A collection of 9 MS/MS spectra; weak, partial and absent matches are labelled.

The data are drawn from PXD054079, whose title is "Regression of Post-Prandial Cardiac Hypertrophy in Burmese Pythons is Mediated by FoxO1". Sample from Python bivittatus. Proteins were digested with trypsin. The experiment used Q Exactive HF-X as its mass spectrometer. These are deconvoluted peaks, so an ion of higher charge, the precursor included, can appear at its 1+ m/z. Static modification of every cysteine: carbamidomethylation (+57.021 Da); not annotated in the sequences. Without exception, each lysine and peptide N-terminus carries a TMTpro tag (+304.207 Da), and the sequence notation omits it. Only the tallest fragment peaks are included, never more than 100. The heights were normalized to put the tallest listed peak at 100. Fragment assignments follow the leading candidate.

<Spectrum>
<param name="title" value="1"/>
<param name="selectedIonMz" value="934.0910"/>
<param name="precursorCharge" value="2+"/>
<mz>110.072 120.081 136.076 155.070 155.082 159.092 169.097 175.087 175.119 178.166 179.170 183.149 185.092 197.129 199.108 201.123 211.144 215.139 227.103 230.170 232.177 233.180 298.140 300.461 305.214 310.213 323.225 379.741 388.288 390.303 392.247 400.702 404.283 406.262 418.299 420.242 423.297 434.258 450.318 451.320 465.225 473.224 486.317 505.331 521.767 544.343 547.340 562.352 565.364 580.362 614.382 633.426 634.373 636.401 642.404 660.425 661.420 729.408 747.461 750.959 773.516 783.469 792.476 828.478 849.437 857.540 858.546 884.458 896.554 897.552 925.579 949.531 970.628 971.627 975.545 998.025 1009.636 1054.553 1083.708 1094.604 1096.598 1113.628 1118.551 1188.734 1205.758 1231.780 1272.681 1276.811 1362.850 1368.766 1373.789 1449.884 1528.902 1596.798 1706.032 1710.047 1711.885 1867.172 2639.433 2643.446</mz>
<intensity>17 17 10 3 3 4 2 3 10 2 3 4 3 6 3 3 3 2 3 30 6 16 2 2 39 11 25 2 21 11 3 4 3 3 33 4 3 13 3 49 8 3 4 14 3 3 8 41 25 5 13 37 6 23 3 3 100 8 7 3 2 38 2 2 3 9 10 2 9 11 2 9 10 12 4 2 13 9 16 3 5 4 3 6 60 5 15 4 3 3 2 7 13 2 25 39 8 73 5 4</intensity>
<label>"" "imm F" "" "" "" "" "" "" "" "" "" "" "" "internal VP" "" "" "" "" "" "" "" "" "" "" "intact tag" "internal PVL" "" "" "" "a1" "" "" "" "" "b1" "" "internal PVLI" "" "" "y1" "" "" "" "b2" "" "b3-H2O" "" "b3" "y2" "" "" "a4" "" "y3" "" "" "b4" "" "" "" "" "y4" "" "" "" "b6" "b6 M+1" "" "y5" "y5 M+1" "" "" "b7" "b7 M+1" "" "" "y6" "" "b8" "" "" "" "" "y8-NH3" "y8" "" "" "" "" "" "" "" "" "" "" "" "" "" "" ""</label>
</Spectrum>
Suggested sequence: LSGVPVLIFANK isolated at M+1 (0.99)
Mods: only the fixed ones

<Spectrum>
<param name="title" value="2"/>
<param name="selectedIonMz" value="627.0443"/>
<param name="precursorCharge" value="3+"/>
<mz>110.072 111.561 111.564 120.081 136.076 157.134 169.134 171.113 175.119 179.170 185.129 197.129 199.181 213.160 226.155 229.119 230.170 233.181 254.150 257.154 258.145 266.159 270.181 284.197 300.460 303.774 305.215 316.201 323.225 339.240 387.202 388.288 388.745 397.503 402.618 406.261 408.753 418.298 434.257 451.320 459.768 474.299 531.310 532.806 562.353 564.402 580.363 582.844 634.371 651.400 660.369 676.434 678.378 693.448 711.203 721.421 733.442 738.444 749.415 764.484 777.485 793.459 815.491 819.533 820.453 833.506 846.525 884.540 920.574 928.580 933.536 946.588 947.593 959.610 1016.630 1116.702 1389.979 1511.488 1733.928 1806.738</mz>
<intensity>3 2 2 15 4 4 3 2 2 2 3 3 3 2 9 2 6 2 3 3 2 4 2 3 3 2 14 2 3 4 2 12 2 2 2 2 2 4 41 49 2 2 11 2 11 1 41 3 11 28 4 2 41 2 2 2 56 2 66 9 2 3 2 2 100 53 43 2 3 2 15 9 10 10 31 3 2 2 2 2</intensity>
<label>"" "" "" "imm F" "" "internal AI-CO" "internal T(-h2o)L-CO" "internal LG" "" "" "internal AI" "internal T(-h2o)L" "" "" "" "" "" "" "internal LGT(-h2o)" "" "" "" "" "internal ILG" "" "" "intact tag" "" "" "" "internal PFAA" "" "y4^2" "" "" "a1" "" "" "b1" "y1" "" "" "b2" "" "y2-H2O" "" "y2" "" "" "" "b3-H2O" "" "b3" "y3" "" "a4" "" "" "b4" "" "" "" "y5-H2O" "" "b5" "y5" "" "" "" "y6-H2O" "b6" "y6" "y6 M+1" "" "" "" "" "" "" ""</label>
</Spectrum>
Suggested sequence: EPFAAILGT(-h2o)LEK (0.90)
Mods: dehydration on T9

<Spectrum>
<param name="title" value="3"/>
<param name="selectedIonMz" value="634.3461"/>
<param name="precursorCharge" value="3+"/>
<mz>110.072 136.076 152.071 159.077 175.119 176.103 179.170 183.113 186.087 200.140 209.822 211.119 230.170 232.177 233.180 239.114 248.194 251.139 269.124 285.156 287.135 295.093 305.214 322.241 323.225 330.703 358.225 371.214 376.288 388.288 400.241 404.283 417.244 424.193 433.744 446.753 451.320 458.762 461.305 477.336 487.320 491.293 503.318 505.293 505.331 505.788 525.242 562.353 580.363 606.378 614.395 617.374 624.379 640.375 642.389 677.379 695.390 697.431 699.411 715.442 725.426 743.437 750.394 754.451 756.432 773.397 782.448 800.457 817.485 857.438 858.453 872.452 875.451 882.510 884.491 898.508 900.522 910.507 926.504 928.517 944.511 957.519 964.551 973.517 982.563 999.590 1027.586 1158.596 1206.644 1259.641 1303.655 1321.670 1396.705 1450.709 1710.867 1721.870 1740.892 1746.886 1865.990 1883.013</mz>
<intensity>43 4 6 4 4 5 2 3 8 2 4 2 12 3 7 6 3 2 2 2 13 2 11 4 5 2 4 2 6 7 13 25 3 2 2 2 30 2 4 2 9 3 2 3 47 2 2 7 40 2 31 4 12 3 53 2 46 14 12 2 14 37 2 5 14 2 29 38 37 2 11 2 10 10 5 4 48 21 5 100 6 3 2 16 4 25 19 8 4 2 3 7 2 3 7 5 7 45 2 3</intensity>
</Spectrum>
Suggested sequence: no confident match

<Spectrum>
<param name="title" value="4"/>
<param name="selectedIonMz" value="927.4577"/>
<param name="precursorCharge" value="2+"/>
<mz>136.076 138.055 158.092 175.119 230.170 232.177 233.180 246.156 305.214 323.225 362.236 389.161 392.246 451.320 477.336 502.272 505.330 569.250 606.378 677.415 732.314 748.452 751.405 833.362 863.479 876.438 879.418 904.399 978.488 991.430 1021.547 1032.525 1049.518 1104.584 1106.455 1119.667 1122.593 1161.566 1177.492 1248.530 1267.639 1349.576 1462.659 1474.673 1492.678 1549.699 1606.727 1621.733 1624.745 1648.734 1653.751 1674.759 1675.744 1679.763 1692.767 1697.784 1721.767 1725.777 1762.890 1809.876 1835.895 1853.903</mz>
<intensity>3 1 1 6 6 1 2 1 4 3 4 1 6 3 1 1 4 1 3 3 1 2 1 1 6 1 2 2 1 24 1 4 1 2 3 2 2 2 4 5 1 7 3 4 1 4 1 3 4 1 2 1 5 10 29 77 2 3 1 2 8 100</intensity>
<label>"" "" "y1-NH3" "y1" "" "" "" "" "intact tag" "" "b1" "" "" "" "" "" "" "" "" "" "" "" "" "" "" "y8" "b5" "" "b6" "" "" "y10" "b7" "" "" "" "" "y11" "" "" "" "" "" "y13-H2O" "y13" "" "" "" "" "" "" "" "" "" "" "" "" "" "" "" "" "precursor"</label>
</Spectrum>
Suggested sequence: GW(ox)EEGVAQMSVGQR (0.40); or none of these (0.60)

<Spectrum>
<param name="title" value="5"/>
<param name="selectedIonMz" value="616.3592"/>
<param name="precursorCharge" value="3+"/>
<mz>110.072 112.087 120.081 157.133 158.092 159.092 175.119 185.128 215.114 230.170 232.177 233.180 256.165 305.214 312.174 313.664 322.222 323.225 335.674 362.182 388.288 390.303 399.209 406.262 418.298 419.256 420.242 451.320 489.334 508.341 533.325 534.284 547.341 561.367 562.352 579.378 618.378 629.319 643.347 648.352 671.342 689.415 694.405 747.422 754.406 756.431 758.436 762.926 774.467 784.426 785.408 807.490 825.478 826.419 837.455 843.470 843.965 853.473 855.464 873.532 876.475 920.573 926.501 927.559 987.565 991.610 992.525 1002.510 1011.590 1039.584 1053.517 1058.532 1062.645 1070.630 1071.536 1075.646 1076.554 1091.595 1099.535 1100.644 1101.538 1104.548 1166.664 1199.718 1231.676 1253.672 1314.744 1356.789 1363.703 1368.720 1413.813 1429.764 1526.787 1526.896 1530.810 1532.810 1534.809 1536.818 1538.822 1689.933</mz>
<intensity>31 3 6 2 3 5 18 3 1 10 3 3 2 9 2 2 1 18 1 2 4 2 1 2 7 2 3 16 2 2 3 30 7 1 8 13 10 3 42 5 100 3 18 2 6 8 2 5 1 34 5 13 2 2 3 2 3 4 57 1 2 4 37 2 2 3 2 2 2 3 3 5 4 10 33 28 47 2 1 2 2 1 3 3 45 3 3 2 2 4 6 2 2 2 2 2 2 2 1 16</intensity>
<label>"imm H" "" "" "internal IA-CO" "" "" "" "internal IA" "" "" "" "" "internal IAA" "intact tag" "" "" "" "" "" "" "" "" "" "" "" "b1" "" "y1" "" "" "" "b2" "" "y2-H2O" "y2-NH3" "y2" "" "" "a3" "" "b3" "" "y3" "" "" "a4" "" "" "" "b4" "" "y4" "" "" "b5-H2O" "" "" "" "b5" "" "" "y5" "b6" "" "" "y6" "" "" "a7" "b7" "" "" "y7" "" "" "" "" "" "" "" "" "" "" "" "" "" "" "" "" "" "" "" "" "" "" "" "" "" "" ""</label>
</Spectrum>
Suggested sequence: NDHIAAILDQK isolated at M+1 (0.99)
Mods: only the fixed ones

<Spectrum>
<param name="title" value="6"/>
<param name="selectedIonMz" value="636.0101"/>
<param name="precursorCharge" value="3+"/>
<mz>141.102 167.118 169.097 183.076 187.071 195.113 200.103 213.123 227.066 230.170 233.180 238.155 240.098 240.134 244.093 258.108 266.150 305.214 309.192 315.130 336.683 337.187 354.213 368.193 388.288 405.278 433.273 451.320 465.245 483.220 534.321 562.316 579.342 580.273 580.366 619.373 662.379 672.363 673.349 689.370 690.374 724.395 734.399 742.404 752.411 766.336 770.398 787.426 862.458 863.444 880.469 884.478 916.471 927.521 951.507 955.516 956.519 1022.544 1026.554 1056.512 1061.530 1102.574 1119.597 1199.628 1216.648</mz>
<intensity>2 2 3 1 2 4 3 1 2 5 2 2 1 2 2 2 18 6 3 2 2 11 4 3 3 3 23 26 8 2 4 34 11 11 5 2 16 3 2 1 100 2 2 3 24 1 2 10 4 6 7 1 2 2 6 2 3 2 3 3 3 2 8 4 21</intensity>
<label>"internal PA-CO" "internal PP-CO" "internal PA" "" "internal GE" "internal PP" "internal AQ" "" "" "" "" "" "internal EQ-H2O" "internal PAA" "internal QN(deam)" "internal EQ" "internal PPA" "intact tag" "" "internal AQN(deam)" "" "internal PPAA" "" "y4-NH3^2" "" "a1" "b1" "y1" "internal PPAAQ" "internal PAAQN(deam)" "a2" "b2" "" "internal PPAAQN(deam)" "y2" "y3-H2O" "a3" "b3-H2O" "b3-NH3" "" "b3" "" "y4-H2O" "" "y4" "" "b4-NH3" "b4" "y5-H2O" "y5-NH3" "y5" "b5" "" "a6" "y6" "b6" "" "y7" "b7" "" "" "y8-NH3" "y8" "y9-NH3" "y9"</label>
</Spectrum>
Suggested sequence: QEQPPAAQN(deam)GEK (0.99)
Mods: deamidation on N9

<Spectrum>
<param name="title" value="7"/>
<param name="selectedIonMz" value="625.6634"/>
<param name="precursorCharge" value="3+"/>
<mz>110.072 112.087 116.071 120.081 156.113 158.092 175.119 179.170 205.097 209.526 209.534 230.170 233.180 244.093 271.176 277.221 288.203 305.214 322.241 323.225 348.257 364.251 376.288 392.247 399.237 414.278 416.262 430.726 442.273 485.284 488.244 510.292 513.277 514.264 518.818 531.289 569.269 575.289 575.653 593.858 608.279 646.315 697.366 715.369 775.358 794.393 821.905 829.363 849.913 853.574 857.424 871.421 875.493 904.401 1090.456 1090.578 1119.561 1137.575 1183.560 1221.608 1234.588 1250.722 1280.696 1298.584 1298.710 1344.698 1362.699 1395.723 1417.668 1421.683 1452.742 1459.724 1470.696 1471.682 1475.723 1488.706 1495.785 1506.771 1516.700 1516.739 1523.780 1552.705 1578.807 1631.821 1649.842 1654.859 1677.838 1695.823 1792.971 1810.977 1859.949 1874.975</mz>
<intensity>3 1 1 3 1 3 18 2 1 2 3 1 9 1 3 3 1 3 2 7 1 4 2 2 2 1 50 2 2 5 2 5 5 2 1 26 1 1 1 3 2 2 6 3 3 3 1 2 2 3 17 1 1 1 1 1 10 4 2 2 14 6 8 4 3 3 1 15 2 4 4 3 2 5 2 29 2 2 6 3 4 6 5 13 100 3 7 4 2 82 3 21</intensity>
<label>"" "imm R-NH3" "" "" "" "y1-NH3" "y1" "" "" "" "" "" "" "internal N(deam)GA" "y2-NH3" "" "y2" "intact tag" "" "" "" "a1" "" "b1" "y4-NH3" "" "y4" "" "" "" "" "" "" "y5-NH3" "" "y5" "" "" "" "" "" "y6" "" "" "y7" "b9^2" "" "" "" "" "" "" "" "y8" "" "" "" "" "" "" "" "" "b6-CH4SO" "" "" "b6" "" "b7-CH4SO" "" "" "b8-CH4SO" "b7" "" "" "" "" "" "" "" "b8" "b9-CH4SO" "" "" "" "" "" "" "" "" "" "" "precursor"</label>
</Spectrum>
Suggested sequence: SM(ox)KEEDN(deam)GAIR (0.99)
Mods: oxidation on M2 and deamidation on N7

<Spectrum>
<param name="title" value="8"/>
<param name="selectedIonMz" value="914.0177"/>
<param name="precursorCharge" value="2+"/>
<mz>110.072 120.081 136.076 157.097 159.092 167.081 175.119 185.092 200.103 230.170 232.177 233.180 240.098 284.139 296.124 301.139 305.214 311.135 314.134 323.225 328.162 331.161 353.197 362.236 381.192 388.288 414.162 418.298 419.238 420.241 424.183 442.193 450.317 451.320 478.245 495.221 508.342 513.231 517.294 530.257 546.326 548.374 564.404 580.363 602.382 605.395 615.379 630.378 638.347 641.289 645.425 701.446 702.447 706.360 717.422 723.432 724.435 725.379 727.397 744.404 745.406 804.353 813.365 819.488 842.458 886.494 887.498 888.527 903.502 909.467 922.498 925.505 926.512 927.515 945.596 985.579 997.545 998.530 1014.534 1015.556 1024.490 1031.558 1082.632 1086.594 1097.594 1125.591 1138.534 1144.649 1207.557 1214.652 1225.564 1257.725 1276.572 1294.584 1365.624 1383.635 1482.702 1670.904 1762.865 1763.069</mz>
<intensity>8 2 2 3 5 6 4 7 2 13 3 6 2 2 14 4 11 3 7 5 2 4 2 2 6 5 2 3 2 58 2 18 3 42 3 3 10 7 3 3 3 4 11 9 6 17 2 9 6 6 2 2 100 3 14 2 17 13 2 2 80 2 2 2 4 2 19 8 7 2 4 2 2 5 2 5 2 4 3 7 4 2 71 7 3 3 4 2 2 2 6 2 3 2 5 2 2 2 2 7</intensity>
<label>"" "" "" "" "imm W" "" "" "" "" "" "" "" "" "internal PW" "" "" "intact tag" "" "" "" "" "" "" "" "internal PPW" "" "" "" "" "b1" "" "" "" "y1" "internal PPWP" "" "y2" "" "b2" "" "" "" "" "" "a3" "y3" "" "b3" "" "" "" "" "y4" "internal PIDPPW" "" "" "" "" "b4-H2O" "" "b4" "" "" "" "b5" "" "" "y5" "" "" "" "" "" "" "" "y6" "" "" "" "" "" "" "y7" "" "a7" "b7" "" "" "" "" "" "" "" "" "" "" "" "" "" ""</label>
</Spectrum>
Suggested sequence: DPIDPPWPPGK (0.99)
Mods: only the fixed ones

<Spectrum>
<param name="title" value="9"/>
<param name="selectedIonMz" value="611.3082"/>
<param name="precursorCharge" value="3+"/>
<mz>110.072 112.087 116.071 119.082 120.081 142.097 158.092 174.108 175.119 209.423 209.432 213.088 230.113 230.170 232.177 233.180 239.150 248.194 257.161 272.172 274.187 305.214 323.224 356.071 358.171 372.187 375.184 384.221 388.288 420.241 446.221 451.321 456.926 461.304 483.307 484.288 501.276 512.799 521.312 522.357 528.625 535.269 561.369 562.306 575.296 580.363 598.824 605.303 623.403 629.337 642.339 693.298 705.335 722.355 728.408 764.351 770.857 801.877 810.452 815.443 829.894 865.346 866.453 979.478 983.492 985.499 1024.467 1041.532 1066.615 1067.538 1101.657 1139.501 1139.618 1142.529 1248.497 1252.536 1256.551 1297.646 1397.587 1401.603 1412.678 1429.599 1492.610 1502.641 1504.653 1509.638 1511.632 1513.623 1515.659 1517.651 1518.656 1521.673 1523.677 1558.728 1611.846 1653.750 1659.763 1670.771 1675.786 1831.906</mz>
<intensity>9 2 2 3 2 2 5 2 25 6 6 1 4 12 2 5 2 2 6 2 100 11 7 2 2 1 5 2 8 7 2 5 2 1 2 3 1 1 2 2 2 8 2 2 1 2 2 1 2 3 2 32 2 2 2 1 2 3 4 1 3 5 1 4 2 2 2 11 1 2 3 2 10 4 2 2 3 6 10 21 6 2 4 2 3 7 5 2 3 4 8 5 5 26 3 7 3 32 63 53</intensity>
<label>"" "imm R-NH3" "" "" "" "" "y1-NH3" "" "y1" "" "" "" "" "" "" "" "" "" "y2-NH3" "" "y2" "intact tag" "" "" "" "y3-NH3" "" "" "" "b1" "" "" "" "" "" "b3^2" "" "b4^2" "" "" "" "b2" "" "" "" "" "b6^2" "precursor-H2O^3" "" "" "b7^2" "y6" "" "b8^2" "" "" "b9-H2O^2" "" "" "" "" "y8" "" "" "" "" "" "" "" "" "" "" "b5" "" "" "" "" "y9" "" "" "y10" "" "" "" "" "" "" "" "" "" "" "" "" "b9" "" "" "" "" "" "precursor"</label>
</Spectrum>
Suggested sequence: DDKGDGSCDVR (0.99)
Mods: only the fixed ones